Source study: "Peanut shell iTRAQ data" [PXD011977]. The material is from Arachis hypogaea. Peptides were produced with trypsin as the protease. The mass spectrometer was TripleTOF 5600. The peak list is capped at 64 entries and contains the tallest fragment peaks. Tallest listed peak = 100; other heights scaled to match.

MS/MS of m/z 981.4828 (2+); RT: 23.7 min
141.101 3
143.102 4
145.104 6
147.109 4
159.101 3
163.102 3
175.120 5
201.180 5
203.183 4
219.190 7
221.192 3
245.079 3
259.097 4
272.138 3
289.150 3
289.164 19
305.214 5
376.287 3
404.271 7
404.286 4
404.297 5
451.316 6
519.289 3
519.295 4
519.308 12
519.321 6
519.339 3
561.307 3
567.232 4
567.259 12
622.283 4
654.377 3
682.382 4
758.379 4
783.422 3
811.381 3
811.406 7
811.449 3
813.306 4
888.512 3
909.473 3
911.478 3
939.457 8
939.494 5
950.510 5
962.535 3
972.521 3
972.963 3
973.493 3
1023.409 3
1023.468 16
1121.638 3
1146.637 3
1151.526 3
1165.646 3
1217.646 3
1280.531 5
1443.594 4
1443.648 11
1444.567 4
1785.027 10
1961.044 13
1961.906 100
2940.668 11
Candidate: [+304.2054]-VDYEQPLMDYDNR (confidence 99%)
PTMs: an iTRAQ 8-plex tag on the N-terminus
Formula: C78[13C]7H128N21[15N]O29S
Calculated monoisotopic mass: 1960.9143 Da
Error: +18.7 ppm
Bond coverage: 9 of 12
Observed mass: 1960.951 Da
Stretches of unproven order: P6-L7, M8-D9, Y10-D11
Ions assigned: y1+ at 175.120, y2-NH3+ at 272.138, y2+ at 289.164, cleaved tag at 305.214, a1+ at 376.287, b1+ at 404.286, b2+ at 519.308, y4+ at 567.259, a3+ at 654.377, b3+ at 682.382, a4+ at 783.422, b4+ at 811.406, y6+ at 813.306, a5+ at 911.478, b5+ at 939.457, precursor-NH3++ at 972.963, y8+ at 1023.468, y9+ at 1151.526, y11+ at 1443.594